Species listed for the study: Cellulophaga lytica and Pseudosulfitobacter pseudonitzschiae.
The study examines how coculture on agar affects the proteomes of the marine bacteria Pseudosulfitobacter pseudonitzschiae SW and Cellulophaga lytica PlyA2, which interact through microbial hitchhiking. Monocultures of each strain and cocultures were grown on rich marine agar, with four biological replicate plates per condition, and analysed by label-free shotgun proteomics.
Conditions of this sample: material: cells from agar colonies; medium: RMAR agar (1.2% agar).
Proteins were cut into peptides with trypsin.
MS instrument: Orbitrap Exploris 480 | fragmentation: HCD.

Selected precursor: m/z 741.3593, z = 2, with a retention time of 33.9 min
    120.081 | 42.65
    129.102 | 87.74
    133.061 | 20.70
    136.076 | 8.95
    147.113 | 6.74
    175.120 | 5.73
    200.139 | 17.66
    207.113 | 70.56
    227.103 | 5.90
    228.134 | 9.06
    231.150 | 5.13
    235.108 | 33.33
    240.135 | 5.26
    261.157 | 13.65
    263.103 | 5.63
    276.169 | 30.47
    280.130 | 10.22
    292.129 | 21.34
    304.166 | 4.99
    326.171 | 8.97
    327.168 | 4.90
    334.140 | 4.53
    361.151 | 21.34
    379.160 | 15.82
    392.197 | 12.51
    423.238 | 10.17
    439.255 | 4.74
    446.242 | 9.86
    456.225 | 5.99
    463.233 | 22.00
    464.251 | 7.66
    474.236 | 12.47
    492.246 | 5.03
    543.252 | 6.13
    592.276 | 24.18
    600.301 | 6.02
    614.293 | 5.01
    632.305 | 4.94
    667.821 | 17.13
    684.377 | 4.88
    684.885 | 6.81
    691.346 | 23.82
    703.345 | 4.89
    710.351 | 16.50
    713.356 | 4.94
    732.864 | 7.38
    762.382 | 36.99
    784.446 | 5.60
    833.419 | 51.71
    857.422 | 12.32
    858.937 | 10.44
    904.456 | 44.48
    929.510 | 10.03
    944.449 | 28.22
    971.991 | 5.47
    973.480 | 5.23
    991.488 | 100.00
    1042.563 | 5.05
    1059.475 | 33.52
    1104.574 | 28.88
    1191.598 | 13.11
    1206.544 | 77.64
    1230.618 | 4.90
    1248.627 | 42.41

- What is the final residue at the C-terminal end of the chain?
  Arginine, R.

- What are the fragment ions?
  imm(F) 120.081, y1 175.120, b2 276.169, b3 423.238, y11(2+) 667.821, y6 710.351, y7 857.422, y8 944.449, y9 1059.475, b10 1206.544

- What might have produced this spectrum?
  * FKFDSFSFAETR, 99%

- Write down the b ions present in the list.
  b2, b3 and b10.

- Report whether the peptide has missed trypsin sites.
  The sequence shows 1: after K2.

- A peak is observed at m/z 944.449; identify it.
  What appears at m/z 944.449 is y8, namely the last 8 residues (SFSFAETR), charge 1+.

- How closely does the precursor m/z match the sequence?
  The expected m/z is 741.3566, making the error +3.6 ppm.